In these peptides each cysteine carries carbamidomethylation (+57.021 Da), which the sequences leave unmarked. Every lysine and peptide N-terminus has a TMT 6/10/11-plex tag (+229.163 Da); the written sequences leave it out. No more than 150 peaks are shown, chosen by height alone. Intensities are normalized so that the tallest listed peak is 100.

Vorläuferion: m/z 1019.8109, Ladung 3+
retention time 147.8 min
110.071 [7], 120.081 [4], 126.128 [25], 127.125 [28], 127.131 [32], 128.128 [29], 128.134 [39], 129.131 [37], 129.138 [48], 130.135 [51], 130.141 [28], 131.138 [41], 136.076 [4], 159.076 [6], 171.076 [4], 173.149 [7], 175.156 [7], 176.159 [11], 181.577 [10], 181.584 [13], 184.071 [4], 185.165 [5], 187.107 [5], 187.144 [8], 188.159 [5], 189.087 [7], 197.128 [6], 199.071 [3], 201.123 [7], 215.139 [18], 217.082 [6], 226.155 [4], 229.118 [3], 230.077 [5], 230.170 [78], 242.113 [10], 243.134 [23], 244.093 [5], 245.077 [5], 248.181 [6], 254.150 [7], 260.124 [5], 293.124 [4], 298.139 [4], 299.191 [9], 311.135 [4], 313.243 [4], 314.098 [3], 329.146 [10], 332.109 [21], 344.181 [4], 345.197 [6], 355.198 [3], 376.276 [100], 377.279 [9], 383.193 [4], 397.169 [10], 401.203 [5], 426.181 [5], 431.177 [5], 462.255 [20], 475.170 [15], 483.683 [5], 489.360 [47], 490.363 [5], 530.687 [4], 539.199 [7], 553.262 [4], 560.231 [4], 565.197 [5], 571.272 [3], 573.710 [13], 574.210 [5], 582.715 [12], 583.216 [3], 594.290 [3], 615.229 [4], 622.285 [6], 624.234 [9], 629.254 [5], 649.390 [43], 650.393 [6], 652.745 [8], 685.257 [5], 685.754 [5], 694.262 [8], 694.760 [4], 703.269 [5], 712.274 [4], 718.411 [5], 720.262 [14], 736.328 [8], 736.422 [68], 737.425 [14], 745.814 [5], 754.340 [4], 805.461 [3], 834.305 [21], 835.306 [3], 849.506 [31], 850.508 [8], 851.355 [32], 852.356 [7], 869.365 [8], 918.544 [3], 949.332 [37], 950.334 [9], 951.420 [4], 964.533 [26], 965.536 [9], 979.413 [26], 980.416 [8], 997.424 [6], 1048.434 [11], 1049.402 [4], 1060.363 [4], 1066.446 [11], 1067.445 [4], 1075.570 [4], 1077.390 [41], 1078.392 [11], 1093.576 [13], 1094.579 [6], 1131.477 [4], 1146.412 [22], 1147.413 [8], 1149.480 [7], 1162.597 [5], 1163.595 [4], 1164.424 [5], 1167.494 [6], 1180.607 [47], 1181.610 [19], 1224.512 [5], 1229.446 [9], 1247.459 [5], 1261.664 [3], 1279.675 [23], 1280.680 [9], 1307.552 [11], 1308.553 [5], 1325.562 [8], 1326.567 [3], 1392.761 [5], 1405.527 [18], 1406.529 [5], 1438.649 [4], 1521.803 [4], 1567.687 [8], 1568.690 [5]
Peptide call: S[Phospho]YCNDQSTGTLEIVSEDLSCLK - near certain
PTMs: phosphorylation on S1; Elemental formula: C119[13C]8H208N29[15N]2O49PS2; Precursor error: -0.5 ppm; Explained intensity: 81%; Bond coverage: 18 of 21; Source protein: Hypoxanthine phosphoribosyltransferase (PF3D7_1012400, Q8IJS1); Location: 115-136; Protein's organism: Plasmodium falciparum; Order not fixed by the main ion series: T8-L11
Assignments: 126.128: tag reporter | 127.125: tag reporter | 127.131: tag reporter | 128.128: tag reporter | 128.134: tag reporter | 129.131: tag reporter | 129.138: tag reporter | 130.135: tag reporter | 130.141: tag reporter | 131.138: tag reporter | 136.076: imm. Y | 159.076: int(TG) | 171.076: int(ST-H2O) | 187.107: int(VS) | 187.144: int(TL-CO) | 189.087: int(ST) | 197.128: int(TL-H2O) | 199.071: int(SE-H2O) | 201.123: int(LS) | 215.139: int(TL) | 217.082: int(SE) | 229.118: int(DL) | 230.077: int(ND) | 230.170: cleaved tag | 242.113: int(TGT-H2O) | 243.134: int(LE) | 244.093: int(DQ) | 245.077: int(ED) | 260.124: int(TGT) | 314.098: int(SED-H2O) | 332.109: int(SED) | 344.181: int(TLE) | 376.276: y1 | 377.279: y1+i | 397.169: b1 | 401.203: int(GTLE) | 431.177: int(VSED) | 462.255: b2-H3PO4 | 489.360: y2 | 490.363: y2+i | 560.231: b2 | 622.285: b3-H3PO4 | 649.390: y3 | 650.393: y3+i | 718.411: y4-H2O | 720.262: b3 | 736.328: b4-H3PO4 | 736.422: y4 | 737.425: y4+i | 834.305: b4 | 835.306: b4+i | 849.506: y5 | 850.508: y5+i | 851.355: b5-H3PO4 | 852.356: b5-H3PO4+i | 949.332: b5 | 950.334: b5+i | 964.533: y6 | 965.536: y6+i | 979.413: b6-H3PO4 | 980.416: b6-H3PO4+i | 1049.402: a6 | 1060.363: b6-NH3 | 1066.446: b7-H3PO4 | 1067.445: b7-H3PO4+i | 1075.570: y7-H2O | 1077.390: b6 | 1078.392: b6+i | 1093.576: y7 | 1094.579: y7+i | 1146.412: b7-H2O | 1147.413: b7-H2O+i | 1162.597: y8-H2O | 1163.595: y8-H2O+i | 1164.424: b7 | 1167.494: b8-H3PO4 | 1180.607: y8 | 1181.610: y8+i | 1224.512: b9-H3PO4 | 1247.459: b8-H2O | 1261.664: y9-H2O | 1279.675: y9 | 1280.680: y9+i | 1325.562: b10-H3PO4 | 1326.567: b10-H3PO4+i | 1392.761: y10 | 1405.527: b10-H2O | 1406.529: b10-H2O+i | 1438.649: b11-H3PO4 | 1521.803: y11 | 1567.687: b12-H3PO4 | 1568.690: b12-H3PO4+i

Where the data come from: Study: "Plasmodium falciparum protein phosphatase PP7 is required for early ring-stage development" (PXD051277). The sample was sourced from Plasmodium falciparum 3D7. Sample conditions: strain: 3D7 DiCre PP7-HA:loxP; material: schizonts (saponin-lysed parasite pellet); medium: RPMI 1640 with Albumax II in human erythrocytes; extract: SMOAC phosphopeptide enrichment, basic reversed-phase fractionation; tmt channels: vehicle (DMSO) vs rapamycin-induced PP7 disruption, 5 each; fraction: fraction 4. Protein cleavage by trypsin. Acquired on Orbitrap Eclipse with HCD.